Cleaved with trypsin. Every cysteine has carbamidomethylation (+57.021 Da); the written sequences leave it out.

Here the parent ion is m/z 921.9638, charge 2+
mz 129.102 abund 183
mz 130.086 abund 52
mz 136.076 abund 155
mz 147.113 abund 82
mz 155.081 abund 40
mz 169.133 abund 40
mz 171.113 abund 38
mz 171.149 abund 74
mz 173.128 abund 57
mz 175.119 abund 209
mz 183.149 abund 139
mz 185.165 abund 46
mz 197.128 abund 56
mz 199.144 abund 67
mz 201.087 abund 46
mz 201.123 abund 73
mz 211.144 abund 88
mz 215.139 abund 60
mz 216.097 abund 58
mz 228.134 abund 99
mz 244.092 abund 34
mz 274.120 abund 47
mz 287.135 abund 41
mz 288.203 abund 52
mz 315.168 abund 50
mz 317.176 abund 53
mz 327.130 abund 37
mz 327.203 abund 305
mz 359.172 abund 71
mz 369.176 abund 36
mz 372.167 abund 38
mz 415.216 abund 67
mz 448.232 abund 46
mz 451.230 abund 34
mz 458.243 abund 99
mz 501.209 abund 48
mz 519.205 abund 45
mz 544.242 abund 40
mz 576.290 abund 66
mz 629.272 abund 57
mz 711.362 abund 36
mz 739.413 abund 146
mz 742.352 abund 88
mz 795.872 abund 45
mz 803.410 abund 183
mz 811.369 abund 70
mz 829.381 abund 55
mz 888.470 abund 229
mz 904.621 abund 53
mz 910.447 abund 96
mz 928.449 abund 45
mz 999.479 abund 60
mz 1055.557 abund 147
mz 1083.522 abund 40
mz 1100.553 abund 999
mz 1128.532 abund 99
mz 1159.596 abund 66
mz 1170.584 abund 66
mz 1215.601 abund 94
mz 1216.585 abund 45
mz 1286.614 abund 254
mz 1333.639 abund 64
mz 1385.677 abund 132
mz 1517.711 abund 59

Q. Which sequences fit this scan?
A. VVQMVADPDNVVQCLR
Probability correct: 99%

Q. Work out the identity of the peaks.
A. 171.113 -> VA internal, 171.149 -> a2, 175.119 -> y1, 199.144 -> b2, 228.134 -> VQ internal, 274.120 -> CL internal, 288.203 -> y2, 327.130 -> PDN internal, 327.203 -> b3, 359.172 -> VQM internal, 448.232 -> y3, 458.243 -> b4, 576.290 -> y4, 888.470 -> y7, 1083.522 -> y9-NH3, 1100.553 -> y9, 1286.614 -> y11, 1385.677 -> y12
Another precursor seems to contribute: AYHEQLSVAEITNACFEPANQM(+15.99)VK (3+), giving 147.113 -> y1, 372.167 -> b3, 501.209 -> b4, 742.352 -> b6, 803.410 -> y7, 829.381 -> b7, 928.449 -> b8, 1128.532 -> b10